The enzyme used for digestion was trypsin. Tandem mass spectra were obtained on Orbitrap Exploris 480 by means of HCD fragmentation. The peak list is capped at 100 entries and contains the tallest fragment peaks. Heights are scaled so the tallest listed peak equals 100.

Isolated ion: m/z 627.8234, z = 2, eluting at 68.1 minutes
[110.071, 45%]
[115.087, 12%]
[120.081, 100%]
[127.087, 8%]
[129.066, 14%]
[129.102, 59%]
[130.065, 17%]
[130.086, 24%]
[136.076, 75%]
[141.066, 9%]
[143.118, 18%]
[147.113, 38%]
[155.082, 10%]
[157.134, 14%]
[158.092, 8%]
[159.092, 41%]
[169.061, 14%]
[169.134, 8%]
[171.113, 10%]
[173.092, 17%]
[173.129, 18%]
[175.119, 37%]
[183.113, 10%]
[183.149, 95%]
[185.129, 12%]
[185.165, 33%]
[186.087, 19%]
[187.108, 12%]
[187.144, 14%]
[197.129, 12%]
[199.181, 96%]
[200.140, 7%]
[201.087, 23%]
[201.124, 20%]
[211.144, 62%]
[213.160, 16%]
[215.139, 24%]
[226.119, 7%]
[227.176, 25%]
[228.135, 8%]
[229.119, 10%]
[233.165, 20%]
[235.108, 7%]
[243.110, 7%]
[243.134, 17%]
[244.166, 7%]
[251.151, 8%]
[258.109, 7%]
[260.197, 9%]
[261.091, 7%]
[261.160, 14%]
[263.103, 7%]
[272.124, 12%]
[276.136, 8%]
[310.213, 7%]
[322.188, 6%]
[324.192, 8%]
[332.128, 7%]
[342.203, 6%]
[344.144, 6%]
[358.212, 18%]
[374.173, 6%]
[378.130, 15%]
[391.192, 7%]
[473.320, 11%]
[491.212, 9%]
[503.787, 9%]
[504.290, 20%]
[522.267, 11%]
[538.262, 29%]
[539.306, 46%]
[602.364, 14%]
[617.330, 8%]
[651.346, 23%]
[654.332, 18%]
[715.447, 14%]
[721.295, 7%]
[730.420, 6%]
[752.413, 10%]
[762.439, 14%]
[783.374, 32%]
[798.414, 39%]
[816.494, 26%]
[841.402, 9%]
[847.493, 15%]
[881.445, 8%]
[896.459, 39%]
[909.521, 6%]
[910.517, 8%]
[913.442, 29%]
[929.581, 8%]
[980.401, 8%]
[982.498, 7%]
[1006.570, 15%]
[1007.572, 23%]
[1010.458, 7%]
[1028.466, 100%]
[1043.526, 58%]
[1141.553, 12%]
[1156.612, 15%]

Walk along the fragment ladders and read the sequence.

The precursor at m/z 627.8234 with charge 2+ has a neutral mass of 1253.632 Da.

With water plus a proton (19.018) as the starting point, the y ladder from the C-terminus reads:
y ion 391.192: +372.174 = a gap consistent with W + W
y ion 538.262: +147.070 = F
y ion 651.346: +113.084 = L/I
y ion 798.414: +147.068 = F
y ion 913.442: +115.028 = D
y ion 1028.466: +115.024 = D
y ion 1141.553: +113.087 = L/I
What remains between the final y ion and the whole peptide (MH+)? 113.09 = L/I

From a start of one proton (1.007), the b ions read from the N-terminal end:
b2 227.176: +226.169 = a gap consistent with L/I + L/I
b3 342.203: +115.027 = D

Putting the steps together: LLDDFLF<gap 372.174>. This is not a full sequence. Mass does not tell L from I, so L stands for either.

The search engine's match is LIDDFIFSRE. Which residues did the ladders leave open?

SRE accounts for the 372.174 gap (calc. 372.176).
The peptide's calculated mass is 1253.629 Da.

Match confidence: very strong
Explained peaks: y3 = 391.19; y4 = 538.26; y5 = 651.35; y6 = 798.41; y7 = 913.44; y8 = 1028.47; y9 = 1141.55; b2 = 227.18; b3 = 342.20; y8-18 = 1010.46; b3-18 = 324.19; a2 = 199.18; int. IDD = 344.14; int. DDF = 378.13; int. IDDF = 491.21; int. IFSR = 504.29; imm(F) = 120.08